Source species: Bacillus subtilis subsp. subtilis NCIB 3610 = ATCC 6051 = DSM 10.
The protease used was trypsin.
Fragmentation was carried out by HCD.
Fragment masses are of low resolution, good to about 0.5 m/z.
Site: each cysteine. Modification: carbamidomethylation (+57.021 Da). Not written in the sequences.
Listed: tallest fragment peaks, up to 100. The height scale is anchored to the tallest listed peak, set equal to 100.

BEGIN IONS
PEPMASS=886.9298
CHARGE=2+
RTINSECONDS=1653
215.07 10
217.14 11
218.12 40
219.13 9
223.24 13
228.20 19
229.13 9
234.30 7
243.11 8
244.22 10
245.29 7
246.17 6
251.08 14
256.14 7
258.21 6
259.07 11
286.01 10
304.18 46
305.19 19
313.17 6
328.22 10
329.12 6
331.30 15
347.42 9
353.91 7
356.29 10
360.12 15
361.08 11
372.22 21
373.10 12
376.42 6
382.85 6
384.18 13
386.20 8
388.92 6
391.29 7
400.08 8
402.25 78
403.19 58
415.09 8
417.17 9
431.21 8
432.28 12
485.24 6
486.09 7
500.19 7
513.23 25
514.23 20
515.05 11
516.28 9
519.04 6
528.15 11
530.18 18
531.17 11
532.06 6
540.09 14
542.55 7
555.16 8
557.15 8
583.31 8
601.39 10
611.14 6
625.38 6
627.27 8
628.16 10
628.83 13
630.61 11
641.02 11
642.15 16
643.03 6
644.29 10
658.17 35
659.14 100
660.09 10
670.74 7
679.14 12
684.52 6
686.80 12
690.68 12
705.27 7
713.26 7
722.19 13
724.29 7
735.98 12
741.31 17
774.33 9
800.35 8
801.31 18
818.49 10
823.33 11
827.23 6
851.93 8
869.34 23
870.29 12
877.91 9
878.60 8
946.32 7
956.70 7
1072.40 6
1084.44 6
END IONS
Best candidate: TAMLTGDHEDTAQAIAK (prob. 99%)
PTMs: none; Bonds covered: 8 of 16; Precursor neutral mass: 1771.845 Da
Assignments: 402.25 y(4) | 304.18 b(3) | 218.12 y(2) | 530.18 y(5) | 331.30 y(3) | 384.18 y(4)-H2O | 601.39 y(6) | 286.01 b(3)-H2O | 877.91 precursor-H2O 2+ | 417.17 b(4) | 583.31 y(6)-H2O | 557.15 b(6)-H2O | 800.35 y(8)-NH3 | 500.19 b(5)-H2O | 946.32 y(9) | 313.17 y(3)-H2O | 827.23 b(8) | 684.52 y(7)-H2O